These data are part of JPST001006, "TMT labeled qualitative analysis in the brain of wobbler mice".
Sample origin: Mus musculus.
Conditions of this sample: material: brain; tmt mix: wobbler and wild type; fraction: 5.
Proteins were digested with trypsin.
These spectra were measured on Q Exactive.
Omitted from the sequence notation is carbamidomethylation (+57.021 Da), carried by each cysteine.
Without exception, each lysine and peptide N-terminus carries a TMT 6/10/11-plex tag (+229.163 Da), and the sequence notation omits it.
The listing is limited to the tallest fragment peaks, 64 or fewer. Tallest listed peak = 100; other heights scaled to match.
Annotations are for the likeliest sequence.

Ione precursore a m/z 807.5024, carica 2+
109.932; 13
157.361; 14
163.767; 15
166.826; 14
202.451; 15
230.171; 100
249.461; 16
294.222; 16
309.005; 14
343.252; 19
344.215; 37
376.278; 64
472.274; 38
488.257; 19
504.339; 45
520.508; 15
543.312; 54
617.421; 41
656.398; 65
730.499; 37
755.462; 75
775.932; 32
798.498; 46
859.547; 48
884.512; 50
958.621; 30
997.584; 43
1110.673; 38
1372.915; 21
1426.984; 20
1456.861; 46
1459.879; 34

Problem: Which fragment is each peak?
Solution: y1 at 376.278; y2 at 504.339; y3 at 617.421; y4 at 730.499; y5 at 859.547; y6 at 958.621; b1 at 344.215; b2 at 472.274; b3 at 543.312; b4 at 656.398; b5 at 755.462; b6 at 884.512; b7 at 997.584; b8 at 1110.673; p-H2O++ at 798.498; whole tag at 230.171

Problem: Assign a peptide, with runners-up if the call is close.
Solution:
* NQALVELLQK: 99%